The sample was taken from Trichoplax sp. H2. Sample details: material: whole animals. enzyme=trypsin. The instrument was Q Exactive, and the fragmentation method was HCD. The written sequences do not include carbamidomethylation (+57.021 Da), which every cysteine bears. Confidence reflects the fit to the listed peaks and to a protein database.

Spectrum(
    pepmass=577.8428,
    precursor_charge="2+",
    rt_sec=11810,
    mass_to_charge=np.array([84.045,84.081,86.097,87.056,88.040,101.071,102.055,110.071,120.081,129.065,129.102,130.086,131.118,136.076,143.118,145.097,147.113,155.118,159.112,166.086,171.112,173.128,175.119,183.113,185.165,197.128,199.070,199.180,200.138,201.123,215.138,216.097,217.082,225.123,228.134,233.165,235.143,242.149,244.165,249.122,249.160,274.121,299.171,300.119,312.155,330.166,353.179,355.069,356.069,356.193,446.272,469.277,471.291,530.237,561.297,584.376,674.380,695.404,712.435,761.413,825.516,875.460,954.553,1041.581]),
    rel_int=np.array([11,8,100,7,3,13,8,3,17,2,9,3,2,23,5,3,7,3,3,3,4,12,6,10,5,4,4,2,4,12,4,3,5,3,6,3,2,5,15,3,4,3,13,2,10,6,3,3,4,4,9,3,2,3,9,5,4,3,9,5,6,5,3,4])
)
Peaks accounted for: 84.05 -> E-H2O immonium, 84.08 -> K-NH3 immonium, 86.10 -> L/I immonium, 87.06 -> N immonium, 101.07 -> Q immonium, 102.06 -> E immonium, 129.10 -> y1-H2O, 130.09 -> y1-NH3, 147.11 -> y1, 173.13 -> a2, 183.11 -> b2-H2O, 199.07 -> internal-SE-H2O, 200.14 -> internal-LN-CO, 201.12 -> b2, 217.08 -> internal-SE, 228.13 -> internal-LN, 242.15 -> internal-IQ, 244.17 -> y2, 312.16 -> b3-H2O, 330.17 -> b3, 356.19 -> internal-QLN, 469.28 -> internal-IQLN, 471.29 -> y4, 584.38 -> y5, 695.40 -> y6-NH3, 712.44 -> y6, 825.52 -> y7, 954.55 -> y8, 1041.58 -> y9
Peptide: LSEIQLNLPK (prob. 0.99)
Elemental formula: C52H91N13O16; Error: +0.3 ppm; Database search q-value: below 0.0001; Protein match: Transmembrane protein 120 homolog (TRIADDRAFT_59815, B3S6I3); Order not fixed by the main ion series: N7-L8
Probably co-isolated: ICQQVNINSLDASIR, 3+, precursor 577.63. Ions: 175.12 -> y1, 274.12 -> b2, 446.27 -> y4, 530.24 -> b4, 561.30 -> y5, 674.38 -> y6, 761.41 -> y7, 875.46 -> y8